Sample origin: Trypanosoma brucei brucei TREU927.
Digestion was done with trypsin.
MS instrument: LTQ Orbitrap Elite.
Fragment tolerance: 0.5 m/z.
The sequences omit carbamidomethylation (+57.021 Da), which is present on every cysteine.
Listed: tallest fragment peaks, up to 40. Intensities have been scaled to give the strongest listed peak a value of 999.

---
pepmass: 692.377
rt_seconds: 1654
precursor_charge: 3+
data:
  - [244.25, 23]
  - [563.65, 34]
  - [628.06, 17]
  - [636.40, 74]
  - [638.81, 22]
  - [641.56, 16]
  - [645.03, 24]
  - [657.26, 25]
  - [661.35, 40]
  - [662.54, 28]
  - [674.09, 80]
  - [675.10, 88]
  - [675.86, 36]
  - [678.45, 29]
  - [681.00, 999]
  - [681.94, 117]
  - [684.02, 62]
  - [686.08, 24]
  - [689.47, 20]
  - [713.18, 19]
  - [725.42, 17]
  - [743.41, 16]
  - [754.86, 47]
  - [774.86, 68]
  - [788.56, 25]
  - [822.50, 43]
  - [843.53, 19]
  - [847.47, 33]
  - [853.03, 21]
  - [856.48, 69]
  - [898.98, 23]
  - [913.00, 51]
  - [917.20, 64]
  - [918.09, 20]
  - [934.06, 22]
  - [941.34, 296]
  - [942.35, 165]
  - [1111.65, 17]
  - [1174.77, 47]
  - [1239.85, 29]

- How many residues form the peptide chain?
  It contains 18 residues.

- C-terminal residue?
  K (lysine).

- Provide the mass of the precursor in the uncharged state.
  2074.109 Da, i.e. (m/z − 1.00728) × 3.

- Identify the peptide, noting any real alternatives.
    GHGIYLIYHAQHSILQPK 99%

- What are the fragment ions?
    244.25 y2
  822.50 y7
  661.35 y11^2
  941.34 y16^2
  563.65 b10^2

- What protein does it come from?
  Uncharacterized protein (Tb05.1P6.850, Q57ZP1), residues 217 to 234.

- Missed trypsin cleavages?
  Count: 0.

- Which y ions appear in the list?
  y2, y7, y11 and y16.